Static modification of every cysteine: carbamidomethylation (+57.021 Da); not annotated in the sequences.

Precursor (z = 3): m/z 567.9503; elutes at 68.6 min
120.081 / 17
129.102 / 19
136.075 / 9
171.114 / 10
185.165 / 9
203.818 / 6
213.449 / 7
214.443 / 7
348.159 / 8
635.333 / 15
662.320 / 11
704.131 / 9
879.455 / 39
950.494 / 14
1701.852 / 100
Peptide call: IGTDTTYAPFSSKDAK (90%)
Modifications: none
Formula: C75H116N18O27
Precursor error: +2.0 ppm
Explained intensity: 44%
Backbone bonds with an ion: 4 of 15
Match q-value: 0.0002
Order not fixed by the main ion series: I1-G2, T3-Y7, P9-F10, S11-K16
Peak assignments: {"635.333": "y6", "879.455": "y8", "950.494": "y9", "171.114": "b2", "129.102": "y1-18", "120.081": "Imm-F", "136.075": "Imm-Y"}

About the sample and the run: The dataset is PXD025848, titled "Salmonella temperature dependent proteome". The biological source of the sample is Salmonella enterica subsp. enterica serovar Typhimurium str. 14028S. Enzyme used for proteolysis: trypsin. The instrument was Q Exactive.